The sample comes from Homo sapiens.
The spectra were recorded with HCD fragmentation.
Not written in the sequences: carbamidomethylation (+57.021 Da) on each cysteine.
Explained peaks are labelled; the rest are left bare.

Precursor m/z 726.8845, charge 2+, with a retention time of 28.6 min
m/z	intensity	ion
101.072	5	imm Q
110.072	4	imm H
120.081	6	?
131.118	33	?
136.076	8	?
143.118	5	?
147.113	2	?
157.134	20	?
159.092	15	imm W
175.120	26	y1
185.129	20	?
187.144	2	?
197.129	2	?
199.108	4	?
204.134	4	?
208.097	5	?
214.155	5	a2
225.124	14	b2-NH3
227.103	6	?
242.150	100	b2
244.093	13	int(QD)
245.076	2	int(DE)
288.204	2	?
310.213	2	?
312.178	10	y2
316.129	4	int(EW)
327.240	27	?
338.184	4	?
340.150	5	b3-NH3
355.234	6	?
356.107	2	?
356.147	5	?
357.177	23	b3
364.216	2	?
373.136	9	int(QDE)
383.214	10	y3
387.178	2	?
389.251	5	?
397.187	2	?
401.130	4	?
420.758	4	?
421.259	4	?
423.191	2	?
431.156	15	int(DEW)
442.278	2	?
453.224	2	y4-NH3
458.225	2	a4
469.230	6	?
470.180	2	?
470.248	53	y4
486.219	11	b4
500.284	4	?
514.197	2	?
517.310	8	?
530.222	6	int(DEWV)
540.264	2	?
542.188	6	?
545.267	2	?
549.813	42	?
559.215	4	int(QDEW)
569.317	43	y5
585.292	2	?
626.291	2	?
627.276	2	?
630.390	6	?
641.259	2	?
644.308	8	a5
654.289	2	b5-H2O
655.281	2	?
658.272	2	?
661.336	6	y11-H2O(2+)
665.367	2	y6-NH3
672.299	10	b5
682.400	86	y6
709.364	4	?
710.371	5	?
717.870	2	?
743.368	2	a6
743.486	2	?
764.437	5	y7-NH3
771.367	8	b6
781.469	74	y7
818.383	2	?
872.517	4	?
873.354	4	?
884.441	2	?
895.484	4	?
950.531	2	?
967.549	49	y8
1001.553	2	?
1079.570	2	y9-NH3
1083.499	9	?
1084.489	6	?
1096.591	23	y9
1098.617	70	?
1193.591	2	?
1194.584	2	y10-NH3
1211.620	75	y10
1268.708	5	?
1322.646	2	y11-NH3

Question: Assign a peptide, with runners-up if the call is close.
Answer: {"LQDEWVLVSAHR": 0.99}

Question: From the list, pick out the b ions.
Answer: b2, b3, b4, b5 and b6.

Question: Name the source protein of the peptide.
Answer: Galactose-1-phosphate uridylyltransferase (GALT, P07902), residues 37 to 48.